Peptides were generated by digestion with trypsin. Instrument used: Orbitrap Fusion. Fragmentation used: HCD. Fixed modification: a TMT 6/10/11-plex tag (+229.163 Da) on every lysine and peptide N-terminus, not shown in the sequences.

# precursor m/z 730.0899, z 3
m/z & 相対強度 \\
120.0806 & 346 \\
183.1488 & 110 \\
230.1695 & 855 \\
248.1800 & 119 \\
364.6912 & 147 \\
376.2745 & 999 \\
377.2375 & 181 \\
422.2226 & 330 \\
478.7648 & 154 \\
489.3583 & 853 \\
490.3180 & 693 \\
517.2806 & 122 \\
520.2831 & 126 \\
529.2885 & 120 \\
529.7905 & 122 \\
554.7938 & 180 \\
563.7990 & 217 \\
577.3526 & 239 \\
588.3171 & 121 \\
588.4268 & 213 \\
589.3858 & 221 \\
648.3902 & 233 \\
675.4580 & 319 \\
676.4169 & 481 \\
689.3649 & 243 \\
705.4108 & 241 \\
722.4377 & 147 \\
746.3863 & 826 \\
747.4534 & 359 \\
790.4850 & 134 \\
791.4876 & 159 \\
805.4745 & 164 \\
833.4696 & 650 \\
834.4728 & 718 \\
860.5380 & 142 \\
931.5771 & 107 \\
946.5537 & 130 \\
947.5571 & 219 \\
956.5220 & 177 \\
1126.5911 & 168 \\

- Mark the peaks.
  intact tag = 230.1695, y1+ = 376.2745, y2+ = 490.3180, b3+ = 517.2806, b4+ = 588.3171, y3+ = 589.3858, y4+ = 676.4169, b5+ = 689.3649, b6+ = 746.3863, y5+ = 747.4534, y6+ = 860.5380, y7+ = 931.5771, b8+ = 956.5220, b10-H2O+ = 1126.5911

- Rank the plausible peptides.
  TADATGPLTSLALASVNK, probability 99%